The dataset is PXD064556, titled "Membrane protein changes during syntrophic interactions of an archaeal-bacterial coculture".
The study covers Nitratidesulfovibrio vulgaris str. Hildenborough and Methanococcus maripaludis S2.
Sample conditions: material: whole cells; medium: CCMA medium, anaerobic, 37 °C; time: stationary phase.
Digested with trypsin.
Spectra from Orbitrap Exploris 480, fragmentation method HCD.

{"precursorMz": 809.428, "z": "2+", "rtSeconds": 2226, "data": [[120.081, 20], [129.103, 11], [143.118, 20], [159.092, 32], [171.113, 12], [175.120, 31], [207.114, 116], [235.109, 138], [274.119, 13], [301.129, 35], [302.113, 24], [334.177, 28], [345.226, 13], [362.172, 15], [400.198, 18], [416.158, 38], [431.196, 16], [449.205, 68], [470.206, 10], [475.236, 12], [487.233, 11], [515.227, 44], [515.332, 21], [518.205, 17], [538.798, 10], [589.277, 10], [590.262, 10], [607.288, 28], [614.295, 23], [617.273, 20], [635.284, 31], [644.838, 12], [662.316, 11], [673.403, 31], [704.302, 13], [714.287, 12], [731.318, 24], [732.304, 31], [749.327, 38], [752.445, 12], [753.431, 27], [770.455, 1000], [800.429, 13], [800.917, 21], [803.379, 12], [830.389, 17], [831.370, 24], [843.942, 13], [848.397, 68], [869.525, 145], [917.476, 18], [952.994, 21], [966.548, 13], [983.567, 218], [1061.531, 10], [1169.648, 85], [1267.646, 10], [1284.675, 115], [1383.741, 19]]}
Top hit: SFVDWNVPGTGLAVR
Probability correct: 99%
Alternative assignments: none
Modified residues: none; Chemical formula: C74H112N20O21; Monoisotopic mass: 1616.8311 Da; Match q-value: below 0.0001; Protein match: Porin (DVU_0273, Q72FE1); Residues: 138-152; Protein's organism: Nitratidesulfovibrio vulgaris; Measured neutral mass: 1616.841 Da; Stretches of unproven order: S1-F2, G9-T10, G11-L12, A13-V14
Assigned peaks:
120.081,immonium F
143.118,GL-CO internal
159.092,immonium W
171.113,GL internal
175.120,y1+
207.114,a2+
235.109,b2+
274.119,DW-CO internal
301.129,WN internal
302.113,DW internal
334.177,b3+
345.226,y3+
362.172,FVD internal
400.198,WNV internal
416.158,DWN internal
431.196,b4-H2O+
449.205,b4+
515.227,VDWN internal
515.332,y5+
607.288,a5+
617.273,b5-H2O+
635.284,b5+
673.403,y7+
731.318,b6-H2O+
732.304,b6-NH3+
749.327,b6+
752.445,y8-H2O+
753.431,y8-NH3+
770.455,y8+
800.917,parent-NH3++
830.389,b7-H2O+
831.370,b7-NH3+
848.397,b7+
869.525,y9+
966.548,y10-NH3+
983.567,y10+
1169.648,y11+
1267.646,y12-NH3+
1284.675,y12+
1383.741,y13+